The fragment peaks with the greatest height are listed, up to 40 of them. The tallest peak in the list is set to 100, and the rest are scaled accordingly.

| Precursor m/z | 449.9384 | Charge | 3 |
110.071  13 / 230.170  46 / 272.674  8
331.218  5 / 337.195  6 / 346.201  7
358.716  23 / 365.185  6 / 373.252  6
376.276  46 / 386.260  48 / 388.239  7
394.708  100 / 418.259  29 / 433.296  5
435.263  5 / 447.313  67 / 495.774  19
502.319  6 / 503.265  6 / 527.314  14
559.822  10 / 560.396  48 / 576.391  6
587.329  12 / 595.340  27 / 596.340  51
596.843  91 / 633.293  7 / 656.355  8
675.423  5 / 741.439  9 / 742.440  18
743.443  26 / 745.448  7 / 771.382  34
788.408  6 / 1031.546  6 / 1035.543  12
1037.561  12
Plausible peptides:
  [+229.1629]-TGREDIAK[+229.1629] | 99%
Elemental formula: C52[13C]8H104N14[15N]2O18; Theoretical neutral mass: 1346.7924 Da; Error: +0.7 ppm; Intensity explained: 46%; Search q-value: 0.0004; From protein: Aconitate hydratase, mitochondrial (ACO2, A0ABI8ADN6); Species: Felis catus; Measured neutral mass: 1346.793 Da
Peak labels:
110.071  13 [unknown] / 230.170  46 [tag ion] / 272.674  8 [b3^2]
331.218  5 [b1] / 337.195  6 [b4^2] / 346.201  7 [unknown]
358.716  23 [unknown] / 365.185  6 [unknown] / 373.252  6 [unknown]
376.276  46 [y1] / 386.260  48 [unknown] / 388.239  7 [b2]
394.708  100 [b5^2] / 418.259  29 [unknown] / 433.296  5 [unknown]
435.263  5 [unknown] / 447.313  67 [y2] / 495.774  19 [unknown]
502.319  6 [unknown] / 503.265  6 [unknown] / 527.314  14 [b3-17]
559.822  10 [unknown] / 560.396  48 [y3] / 576.391  6 [unknown]
587.329  12 [unknown] / 595.340  27 [unknown] / 596.340  51 [unknown]
596.843  91 [unknown] / 633.293  7 [unknown] / 656.355  8 [b4-17]
675.423  5 [y4] / 741.439  9 [unknown] / 742.440  18 [unknown]
743.443  26 [unknown] / 745.448  7 [unknown] / 771.382  34 [b5-17]
788.408  6 [b5] / 1031.546  6 [unknown] / 1035.543  12 [unknown]
1037.561  12 [unknown]

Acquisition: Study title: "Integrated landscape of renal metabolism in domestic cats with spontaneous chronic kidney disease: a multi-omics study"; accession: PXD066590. Species: Felis catus. Recorded for this sample: material: kidney medulla. For digestion, trypsin was used. Instrument | Orbitrap Fusion Lumos.